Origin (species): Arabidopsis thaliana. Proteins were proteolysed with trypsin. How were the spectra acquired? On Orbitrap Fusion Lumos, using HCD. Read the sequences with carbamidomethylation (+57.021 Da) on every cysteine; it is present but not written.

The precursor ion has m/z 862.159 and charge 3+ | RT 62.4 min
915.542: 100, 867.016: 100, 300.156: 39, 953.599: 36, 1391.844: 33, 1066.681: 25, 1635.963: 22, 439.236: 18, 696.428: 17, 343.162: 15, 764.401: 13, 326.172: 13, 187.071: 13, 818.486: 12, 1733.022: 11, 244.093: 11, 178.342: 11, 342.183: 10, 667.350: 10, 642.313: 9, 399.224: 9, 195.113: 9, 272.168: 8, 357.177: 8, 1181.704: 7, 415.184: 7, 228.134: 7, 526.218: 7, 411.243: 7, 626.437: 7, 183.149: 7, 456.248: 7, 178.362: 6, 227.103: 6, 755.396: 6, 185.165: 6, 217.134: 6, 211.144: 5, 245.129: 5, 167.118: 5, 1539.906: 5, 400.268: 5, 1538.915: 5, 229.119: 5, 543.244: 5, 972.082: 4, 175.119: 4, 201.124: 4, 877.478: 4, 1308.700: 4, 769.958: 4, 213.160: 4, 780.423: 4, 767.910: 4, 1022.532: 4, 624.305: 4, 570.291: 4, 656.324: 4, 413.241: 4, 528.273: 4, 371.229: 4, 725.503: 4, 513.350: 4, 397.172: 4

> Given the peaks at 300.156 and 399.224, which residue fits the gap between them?
Peak-to-peak difference 99.068; matches valine (V), residue mass 99.068.

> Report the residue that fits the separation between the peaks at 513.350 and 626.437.
A difference of 113.087 is observed; it matches leucine or isoleucine (L/I), residue mass 113.084.

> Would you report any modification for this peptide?
No.

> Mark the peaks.
175.119 → y1
272.168 → y2
400.268 → y3
513.350 → y4
626.437 → y5
725.503 → y6
953.599 → y8
1066.681 → y9
1181.704 → y10
1391.844 → y12
696.428 → y12(2+)
1538.915 → y13
769.958 → y13(2+)
1635.963 → y14
818.486 → y14(2+)
1733.022 → y15
867.016 → y15(2+)
915.542 → y16(2+)
972.082 → y17(2+)
187.071 → b2
300.156 → b3
399.224 → b4
642.313 → b6
755.396 → b7
624.305 → b6-H2O
371.229 → a4
167.118 → PP-CO internal
183.149 → LP-CO internal
185.165 → IV-CO internal
195.113 → PP internal
201.124 → DL-CO internal
211.144 → LP internal
213.160 → IV internal
217.134 → PF-CO internal
228.134 → VQ internal
229.119 → DL internal
244.093 → QD internal
245.129 → PF internal
326.172 → DLP internal
342.183 → PPF internal
343.162 → VQD internal
357.177 → QDL internal
439.236 → PPPF internal
456.248 → IVQD internal
570.291 → PFPLD internal
667.350 → PPFPLD internal
1539.906 → y13+i

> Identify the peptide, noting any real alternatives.
1. GEIVQDLPPPFPLDLPMVLIKPR (99%)

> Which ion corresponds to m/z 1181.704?
That's y10 at m/z 1181.704, in other words the last 10 residues (DLPMVLIKPR), charge 1+.

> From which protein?
4-diphosphocytidyl-2-C-methyl-D-erythritol kinase, chloroplastic (ISPE, O81014), residues 223 to 245.

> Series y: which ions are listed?
y1, y2, y3, y4, y5, y6, y8, y9, y10, y12, y13, y14, y15, y16 and y17.

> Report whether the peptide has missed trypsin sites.
None present.